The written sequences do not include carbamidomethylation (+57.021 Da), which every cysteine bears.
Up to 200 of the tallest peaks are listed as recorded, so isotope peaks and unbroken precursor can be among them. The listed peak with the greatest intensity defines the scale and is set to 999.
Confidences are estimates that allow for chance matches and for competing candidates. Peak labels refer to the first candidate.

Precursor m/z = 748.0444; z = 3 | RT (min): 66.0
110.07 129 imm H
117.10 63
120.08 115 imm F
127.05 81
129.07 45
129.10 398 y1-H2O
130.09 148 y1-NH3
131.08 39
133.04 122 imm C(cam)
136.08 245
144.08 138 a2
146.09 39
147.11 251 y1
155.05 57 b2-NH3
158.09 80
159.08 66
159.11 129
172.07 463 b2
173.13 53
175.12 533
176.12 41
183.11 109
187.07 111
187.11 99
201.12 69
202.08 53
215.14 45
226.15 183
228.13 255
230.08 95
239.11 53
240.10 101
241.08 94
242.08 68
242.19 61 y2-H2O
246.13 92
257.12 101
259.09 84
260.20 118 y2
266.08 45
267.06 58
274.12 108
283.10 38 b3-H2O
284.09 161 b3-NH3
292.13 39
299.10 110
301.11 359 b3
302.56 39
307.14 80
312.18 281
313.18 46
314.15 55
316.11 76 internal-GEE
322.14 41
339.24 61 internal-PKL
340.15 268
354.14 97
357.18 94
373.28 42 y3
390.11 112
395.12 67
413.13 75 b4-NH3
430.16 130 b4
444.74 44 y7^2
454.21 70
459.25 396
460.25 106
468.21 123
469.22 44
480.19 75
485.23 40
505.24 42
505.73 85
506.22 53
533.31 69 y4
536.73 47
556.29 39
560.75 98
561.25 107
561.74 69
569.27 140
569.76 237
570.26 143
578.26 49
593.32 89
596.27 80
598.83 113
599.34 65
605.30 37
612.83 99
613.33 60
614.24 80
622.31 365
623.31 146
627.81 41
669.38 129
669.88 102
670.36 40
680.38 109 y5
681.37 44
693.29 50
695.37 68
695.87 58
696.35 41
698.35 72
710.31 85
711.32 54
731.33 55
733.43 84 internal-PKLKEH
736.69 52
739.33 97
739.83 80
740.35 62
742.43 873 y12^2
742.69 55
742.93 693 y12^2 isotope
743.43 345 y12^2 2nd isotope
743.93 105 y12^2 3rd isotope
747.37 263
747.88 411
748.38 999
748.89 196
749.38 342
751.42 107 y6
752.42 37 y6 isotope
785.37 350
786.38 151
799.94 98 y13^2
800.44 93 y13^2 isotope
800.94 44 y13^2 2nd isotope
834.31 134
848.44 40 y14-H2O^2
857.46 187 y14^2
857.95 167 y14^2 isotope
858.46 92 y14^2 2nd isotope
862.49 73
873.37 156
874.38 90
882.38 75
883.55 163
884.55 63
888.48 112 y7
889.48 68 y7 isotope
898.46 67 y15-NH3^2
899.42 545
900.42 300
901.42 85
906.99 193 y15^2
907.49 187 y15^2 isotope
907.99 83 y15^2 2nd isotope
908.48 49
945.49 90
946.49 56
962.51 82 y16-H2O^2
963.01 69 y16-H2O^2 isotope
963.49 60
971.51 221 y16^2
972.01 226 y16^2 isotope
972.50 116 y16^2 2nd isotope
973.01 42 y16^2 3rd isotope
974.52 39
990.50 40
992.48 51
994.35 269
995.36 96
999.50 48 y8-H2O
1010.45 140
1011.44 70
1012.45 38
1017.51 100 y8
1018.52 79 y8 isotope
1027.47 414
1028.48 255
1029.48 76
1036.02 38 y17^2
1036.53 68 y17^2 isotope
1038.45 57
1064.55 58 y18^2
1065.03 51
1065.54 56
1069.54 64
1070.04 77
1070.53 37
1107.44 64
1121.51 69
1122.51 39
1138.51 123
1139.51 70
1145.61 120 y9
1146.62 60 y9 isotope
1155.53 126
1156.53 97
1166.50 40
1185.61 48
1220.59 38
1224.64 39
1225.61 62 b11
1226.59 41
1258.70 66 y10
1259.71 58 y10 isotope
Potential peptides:
1) NGEEVDDPKLKEHAFCILK (prob. 99%)
Modifications: only the fixed ones; Molecular formula: C98H156N26O32S; Monoisotopic mass: 2241.1100 Da; Bond coverage: 17 of 18; Neutral mass: 2241.111 Da; Order not fixed by the main ion series: P8-K9

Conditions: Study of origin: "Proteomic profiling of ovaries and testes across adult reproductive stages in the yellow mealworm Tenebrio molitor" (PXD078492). Material from Tenebrio molitor was analysed. Sample details: material: ovary; time: 1 days post-eclosion. enzyme=trypsin. The peptide ions were fragmented by HCD; the mass spectrometer was Q Exactive HF.